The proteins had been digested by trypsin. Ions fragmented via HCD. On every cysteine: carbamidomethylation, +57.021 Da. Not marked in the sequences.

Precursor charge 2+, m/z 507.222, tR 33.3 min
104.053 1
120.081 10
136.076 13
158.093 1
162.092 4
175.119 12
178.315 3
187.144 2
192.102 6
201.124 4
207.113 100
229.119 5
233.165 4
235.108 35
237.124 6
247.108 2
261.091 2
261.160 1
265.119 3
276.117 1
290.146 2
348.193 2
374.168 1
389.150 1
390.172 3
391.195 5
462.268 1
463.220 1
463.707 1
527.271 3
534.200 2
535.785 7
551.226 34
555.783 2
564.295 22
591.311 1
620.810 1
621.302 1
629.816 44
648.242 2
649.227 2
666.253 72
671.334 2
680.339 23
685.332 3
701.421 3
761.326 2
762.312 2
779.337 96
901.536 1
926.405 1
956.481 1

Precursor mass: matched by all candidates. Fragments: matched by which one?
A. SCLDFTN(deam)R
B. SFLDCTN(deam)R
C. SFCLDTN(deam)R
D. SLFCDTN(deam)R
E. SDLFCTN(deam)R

SFLDCTN(deam)R (B). Matches among the b and y ions: 5 for A, 13 for B, 8 for C, 8 for D and 8 for E.

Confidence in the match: firm
Peak assignments:
  207.113 a2
  779.337 y6
  666.253 y5
  235.108 b2
  551.226 y4
  175.119 y1
  120.081 imm. F
  391.195 y3
  229.119 internal LD
  233.165 internal FL-CO
  201.124 internal LD-CO
  390.172 y6^2
  534.200 y4-NH3
  649.227 y5-NH3
  761.326 y6-H2O
  348.193 b3
  762.312 y6-NH3
  290.146 y2
  648.242 y5-H2O
  926.405 y7
  276.117 y4^2
  463.707 y7^2
  261.160 internal FL
  158.093 y1-NH3
  374.168 y3-NH3
  389.150 internal LDC
  463.220 b4